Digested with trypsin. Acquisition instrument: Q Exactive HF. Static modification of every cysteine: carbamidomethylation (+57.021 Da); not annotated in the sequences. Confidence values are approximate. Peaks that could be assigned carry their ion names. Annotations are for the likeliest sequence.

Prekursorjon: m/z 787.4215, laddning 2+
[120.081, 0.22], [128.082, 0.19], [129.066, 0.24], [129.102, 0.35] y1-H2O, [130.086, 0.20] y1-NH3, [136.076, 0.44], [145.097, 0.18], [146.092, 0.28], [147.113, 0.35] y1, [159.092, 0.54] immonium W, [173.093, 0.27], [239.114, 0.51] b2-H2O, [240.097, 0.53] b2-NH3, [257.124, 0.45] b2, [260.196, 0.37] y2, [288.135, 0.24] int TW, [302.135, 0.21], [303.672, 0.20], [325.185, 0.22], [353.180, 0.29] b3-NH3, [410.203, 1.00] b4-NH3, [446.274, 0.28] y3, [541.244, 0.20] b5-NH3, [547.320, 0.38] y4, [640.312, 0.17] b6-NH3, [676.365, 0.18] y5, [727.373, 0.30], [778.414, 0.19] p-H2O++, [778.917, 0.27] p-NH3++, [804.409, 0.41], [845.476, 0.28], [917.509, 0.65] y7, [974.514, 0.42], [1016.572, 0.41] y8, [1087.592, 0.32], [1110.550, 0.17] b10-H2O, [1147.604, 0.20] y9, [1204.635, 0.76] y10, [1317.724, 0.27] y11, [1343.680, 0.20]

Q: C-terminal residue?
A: It is lysine (K).

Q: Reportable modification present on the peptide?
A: No modification to report.

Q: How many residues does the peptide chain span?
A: Its length is 13 residues.

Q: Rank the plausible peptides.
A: QQIGMVLQETWLK, 99%

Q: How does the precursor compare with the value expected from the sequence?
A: Compared with the calculated m/z (787.4240), the error amounts to -3.1 ppm.

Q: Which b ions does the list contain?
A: b2.